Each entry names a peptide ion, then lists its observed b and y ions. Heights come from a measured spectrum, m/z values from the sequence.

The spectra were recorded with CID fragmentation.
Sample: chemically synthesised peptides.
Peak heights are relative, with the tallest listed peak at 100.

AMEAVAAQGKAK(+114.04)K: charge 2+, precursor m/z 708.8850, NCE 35
BEGIN PEAKS
203.085 Th, 3 b2
332.127 Th, 17 b3
389.251 Th, 12 y2
403.165 Th, 26 b4
422.754 Th, 1 y7++
458.272 Th, 8 y8++
460.288 Th, 19 y3
502.233 Th, 14 b5
507.806 Th, 11 y9++
514.763 Th, 2 b11++
543.325 Th, 31 y10++
573.270 Th, 16 b6
588.383 Th, 9 y4
607.846 Th, 34 y11++
635.832 Th, 7 b12++
644.307 Th, 17 b7
645.404 Th, 55 y5
673.366 Th, 11 y12++
772.366 Th, 8 b8
773.463 Th, 20 y6
829.387 Th, 5 b9
844.500 Th, 62 y7
915.537 Th, 100 y8
957.482 Th, 5 b10
1014.605 Th, 22 y9
1028.519 Th, 12 b11
1085.643 Th, 8 y10
1214.685 Th, 3 y11
1270.657 Th, 15 b12
END PEAKS

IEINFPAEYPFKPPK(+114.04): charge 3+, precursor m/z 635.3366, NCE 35
BEGIN PEAKS
228.134 Th, 36 y3++
243.134 Th, 63 b2
261.156 Th, 3 y1
356.218 Th, 47 b3
358.208 Th, 6 y2
365.716 Th, 1 y5++
414.242 Th, 44 y6++
455.261 Th, 1 y3
470.261 Th, 100 b4
495.774 Th, 19 y7++
560.295 Th, 9 y8++
583.356 Th, 10 y4
595.814 Th, 5 y9++
617.329 Th, 87 b5
644.340 Th, 15 y10++
714.382 Th, 6 b6
717.874 Th, 24 y11++
725.374 Th, 5 b12++
730.425 Th, 12 y5
773.901 Th, 6 b13++
774.896 Th, 27 y12++
785.419 Th, 7 b7
822.427 Th, 7 b14++
827.477 Th, 55 y6
831.438 Th, 92 y13++
895.959 Th, 19 y14++
914.462 Th, 24 b8
990.541 Th, 6 y7
1077.525 Th, 10 b9
1119.583 Th, 1 y8
1287.673 Th, 2 y10
1321.646 Th, 2 b11
END PEAKS

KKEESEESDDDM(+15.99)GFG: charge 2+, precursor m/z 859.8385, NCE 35
BEGIN PEAKS
257.197 Th, 4 b2
427.165 Th, 14 y4
430.703 Th, 2 b7++
515.282 Th, 18 b4
531.733 Th, 4 b9++
542.192 Th, 10 y5
589.246 Th, 2 b10++
602.314 Th, 6 b5
646.760 Th, 12 b11++
657.218 Th, 4 y6
720.278 Th, 6 b12++
731.357 Th, 27 b6
748.788 Th, 22 b13++
772.245 Th, 10 y7
795.791 Th, 100 y14++
822.323 Th, 71 b14++
947.432 Th, 8 b8
988.320 Th, 14 y9
1062.459 Th, 22 b9
1177.485 Th, 22 b10
1292.512 Th, 43 b11
1462.480 Th, 2 y13
END PEAKS

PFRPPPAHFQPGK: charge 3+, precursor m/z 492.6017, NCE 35
BEGIN PEAKS
147.113 Th, 4 y1
201.118 Th, 3 b3++
204.134 Th, 4 y2
215.126 Th, 2 y4++
245.128 Th, 3 b2
249.645 Th, 7 b4++
298.171 Th, 16 b5++
301.187 Th, 38 y3
346.698 Th, 16 b6++
357.190 Th, 54 y6++
382.216 Th, 17 b7++
392.709 Th, 6 y7++
401.230 Th, 21 b3
429.246 Th, 10 y4
441.235 Th, 6 y8++
450.746 Th, 61 b8++
498.282 Th, 2 b4
524.280 Th, 27 b9++
538.288 Th, 14 y10++
576.314 Th, 53 y5
588.309 Th, 100 b10++
595.335 Th, 4 b5
616.338 Th, 23 y11++
636.835 Th, 3 b11++
665.346 Th, 67 b12++
689.873 Th, 21 y12++
692.388 Th, 1 b6
713.373 Th, 20 y6
763.425 Th, 53 b7
784.410 Th, 9 y7
881.463 Th, 6 y8
900.484 Th, 2 b8
1047.552 Th, 2 b9
END PEAKS

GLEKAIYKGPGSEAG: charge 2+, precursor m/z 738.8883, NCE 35
BEGIN PEAKS
300.155 Th, 3 b3
363.151 Th, 1 y4
428.250 Th, 14 b4
452.269 Th, 1 b8++
480.779 Th, 26 b9++
499.287 Th, 40 b5
517.225 Th, 17 y6
529.306 Th, 1 b10++
557.816 Th, 1 b11++
574.247 Th, 61 y7
589.314 Th, 35 y12++
601.332 Th, 3 b12++
612.372 Th, 62 b6
653.836 Th, 15 y13++
665.854 Th, 29 b13++
701.372 Th, 32 b14++
702.342 Th, 48 y8
710.378 Th, 3 y14++
775.435 Th, 43 b7
865.405 Th, 100 y9
903.530 Th, 33 b8
960.551 Th, 17 b9
978.489 Th, 76 y10
1049.526 Th, 82 y11
1057.604 Th, 1 b10
1114.625 Th, 3 b11
1177.621 Th, 7 y12
1201.658 Th, 3 b12
1306.664 Th, 1 y13
END PEAKS

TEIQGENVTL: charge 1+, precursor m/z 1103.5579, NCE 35
BEGIN PEAKS
472.240 Th, 2 b4
529.262 Th, 1 b5
632.325 Th, 4 y6
658.304 Th, 8 b6
760.384 Th, 11 y7
772.347 Th, 8 b7
871.416 Th, 100 b8
873.468 Th, 12 y8
972.463 Th, 32 b9
END PEAKS

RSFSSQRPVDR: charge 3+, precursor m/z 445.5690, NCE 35
BEGIN PEAKS
175.119 Th, 16 y1
243.637 Th, 1 y4++
244.140 Th, 2 b2
385.717 Th, 3 y6++
389.214 Th, 2 y3
425.220 Th, 16 b7++
429.233 Th, 4 y7++
478.241 Th, 3 b4
486.267 Th, 14 y4
523.281 Th, 4 b9++
546.283 Th, 17 y9++
565.273 Th, 3 b5
580.794 Th, 100 b10++
589.799 Th, 7 y10++
693.331 Th, 1 b6
END PEAKS